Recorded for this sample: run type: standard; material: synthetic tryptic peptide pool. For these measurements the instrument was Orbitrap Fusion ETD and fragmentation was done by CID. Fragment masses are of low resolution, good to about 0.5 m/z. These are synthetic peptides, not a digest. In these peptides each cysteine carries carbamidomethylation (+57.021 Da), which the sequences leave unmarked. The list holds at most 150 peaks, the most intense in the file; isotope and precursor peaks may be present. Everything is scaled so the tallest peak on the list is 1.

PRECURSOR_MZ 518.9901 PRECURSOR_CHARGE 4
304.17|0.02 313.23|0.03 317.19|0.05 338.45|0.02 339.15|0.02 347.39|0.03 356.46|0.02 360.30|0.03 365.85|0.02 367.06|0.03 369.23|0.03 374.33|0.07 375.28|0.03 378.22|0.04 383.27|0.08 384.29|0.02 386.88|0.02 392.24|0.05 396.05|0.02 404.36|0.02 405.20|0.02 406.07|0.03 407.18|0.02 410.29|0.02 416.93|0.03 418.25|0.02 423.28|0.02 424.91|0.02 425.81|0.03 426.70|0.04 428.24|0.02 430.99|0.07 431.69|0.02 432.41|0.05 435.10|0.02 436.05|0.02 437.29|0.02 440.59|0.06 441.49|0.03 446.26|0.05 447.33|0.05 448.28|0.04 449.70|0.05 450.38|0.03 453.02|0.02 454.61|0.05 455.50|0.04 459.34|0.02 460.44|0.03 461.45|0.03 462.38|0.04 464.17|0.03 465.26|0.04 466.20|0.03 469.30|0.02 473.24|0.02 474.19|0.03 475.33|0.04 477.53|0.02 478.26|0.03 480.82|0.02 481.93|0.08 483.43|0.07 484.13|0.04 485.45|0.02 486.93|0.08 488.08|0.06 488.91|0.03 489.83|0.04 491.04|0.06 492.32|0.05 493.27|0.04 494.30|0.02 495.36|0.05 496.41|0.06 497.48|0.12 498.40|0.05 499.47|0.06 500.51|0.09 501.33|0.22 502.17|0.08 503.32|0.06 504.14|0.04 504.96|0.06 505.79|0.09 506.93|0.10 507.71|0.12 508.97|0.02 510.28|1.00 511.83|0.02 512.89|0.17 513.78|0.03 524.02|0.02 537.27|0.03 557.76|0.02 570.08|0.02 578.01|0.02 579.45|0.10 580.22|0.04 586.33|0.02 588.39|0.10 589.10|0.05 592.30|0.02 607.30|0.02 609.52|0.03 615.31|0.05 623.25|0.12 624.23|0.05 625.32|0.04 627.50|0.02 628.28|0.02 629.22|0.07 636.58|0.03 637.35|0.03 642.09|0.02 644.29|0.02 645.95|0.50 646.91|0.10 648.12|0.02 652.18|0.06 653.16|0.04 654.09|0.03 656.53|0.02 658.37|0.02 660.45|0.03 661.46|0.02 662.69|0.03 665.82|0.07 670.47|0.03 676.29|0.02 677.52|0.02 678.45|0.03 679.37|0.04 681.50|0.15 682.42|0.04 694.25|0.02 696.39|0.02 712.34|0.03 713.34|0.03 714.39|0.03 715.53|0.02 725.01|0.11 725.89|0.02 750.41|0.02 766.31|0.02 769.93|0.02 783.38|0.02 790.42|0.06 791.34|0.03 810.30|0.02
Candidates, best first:
#1 TQHEESADEQKGSEAEGLK, probability 99%
PTMs: none; Monoisotopic mass: 2071.9294 Da; Precursor mass error: +0.9 ppm; Share of listed intensity explained: 13%; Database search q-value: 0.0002; Observed mass: 2071.931 Da; Specificity: one end was not made by the enzyme; Stretches of unproven order: T1-E5, E9-K19
Interpreted peaks: y11-H2O^2+ 579.45 | y11^2+ 588.39 | y12^2+ 645.95 | y13^2+ 681.50 | y14^2+ 725.01